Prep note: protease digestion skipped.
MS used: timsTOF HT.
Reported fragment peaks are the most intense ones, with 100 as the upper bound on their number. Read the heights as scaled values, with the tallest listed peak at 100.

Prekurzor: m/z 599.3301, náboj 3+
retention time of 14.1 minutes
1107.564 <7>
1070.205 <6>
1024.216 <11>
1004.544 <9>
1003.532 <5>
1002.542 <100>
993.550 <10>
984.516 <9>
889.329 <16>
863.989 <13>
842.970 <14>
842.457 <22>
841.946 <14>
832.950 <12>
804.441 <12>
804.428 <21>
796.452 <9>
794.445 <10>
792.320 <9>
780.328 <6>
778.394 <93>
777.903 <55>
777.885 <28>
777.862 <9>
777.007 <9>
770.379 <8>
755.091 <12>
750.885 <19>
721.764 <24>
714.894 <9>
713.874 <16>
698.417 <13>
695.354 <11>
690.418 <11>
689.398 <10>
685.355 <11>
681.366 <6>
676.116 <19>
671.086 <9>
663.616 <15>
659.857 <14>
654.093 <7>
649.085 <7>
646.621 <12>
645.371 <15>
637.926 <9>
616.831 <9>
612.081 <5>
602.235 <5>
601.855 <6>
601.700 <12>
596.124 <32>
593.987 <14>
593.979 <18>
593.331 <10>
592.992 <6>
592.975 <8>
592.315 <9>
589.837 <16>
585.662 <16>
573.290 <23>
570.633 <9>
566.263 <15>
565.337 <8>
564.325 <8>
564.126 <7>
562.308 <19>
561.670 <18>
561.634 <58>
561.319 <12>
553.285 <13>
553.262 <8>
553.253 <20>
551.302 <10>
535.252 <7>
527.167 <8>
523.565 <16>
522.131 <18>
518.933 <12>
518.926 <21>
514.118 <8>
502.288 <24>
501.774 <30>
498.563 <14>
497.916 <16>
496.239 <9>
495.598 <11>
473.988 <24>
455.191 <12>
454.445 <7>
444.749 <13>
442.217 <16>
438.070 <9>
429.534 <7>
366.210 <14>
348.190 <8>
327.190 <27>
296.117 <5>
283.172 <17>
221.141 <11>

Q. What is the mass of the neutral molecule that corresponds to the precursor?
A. By the relation M = (m/z − 1.00728) × 3, M is 1794.968 Da.

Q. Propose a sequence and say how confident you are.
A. {"IKGAGHMVPTDKPRAAF": "high"}

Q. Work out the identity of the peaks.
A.
  561.319 y(5)
  689.398 y(6)
  804.441 y(7)
  1002.542 y(9)
  501.774 y(9)²⁺
  551.302 y(10)²⁺
  616.831 y(11)²⁺
  685.355 y(12)²⁺
  713.874 y(13)²⁺
  777.903 y(15)²⁺
  518.933 y(15)³⁺
  841.946 y(16)²⁺
  561.634 y(16)³⁺
  564.325 b(6)
  695.354 b(7)
  348.190 b(7)²⁺
  794.445 b(8)
  1107.564 b(11)
  984.516 y(9)-H2O
  832.950 y(16)-H2O²⁺
  593.331 p-H2O³⁺